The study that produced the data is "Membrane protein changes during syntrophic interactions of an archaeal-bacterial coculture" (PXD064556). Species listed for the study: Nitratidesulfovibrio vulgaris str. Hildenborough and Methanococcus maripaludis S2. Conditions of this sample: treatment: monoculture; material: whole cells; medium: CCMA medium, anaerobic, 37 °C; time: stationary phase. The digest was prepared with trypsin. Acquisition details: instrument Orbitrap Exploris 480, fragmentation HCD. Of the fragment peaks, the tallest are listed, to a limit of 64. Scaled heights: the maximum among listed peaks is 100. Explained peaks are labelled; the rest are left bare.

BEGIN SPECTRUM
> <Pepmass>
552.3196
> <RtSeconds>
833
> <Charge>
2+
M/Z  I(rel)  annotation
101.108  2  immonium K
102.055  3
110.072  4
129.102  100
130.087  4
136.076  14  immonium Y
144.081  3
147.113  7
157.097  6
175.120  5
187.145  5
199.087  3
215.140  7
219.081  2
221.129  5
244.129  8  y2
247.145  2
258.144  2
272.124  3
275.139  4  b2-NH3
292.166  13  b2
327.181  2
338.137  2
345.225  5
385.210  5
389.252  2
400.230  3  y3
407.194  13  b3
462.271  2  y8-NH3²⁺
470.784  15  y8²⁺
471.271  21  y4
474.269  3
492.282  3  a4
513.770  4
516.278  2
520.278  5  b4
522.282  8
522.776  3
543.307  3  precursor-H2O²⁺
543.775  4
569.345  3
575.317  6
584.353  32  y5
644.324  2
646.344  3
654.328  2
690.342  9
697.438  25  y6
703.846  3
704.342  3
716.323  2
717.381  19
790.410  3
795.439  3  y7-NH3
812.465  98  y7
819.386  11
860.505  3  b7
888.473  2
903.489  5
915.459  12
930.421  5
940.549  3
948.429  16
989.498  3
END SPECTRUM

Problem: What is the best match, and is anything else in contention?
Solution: YKDIIARPQ - 99%